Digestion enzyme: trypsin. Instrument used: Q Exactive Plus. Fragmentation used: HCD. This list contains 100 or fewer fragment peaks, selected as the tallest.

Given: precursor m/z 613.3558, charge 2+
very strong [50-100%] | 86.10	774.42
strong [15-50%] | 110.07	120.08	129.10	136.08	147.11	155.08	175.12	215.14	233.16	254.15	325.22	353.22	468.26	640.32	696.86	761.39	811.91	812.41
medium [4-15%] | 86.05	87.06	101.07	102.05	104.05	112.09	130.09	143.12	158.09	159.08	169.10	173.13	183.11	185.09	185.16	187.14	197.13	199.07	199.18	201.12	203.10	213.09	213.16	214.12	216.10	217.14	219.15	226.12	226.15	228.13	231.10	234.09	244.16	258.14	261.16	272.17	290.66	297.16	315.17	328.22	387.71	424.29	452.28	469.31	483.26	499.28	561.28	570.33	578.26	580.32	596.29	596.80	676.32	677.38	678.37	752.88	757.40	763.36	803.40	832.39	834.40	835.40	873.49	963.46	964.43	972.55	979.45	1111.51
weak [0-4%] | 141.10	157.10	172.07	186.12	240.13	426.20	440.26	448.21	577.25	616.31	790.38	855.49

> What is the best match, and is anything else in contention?
PGVVVPPPPPNR, very high, 99%

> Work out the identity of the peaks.
y7 774.42, b4 353.22, b3 254.15, y1 175.12, a4 325.22, b2 155.08, a3 226.15, y8 873.49, b5 452.28, y6 677.38, y5 580.32, a5 424.29, y7²⁺ 387.71, y9 972.55, R-NH3 immonium 112.09, y1-NH3 158.09, y4 483.26, y7-NH3 757.40, N immonium 87.06

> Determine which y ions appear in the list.
y1, y4, y5, y6, y7, y8 and y9.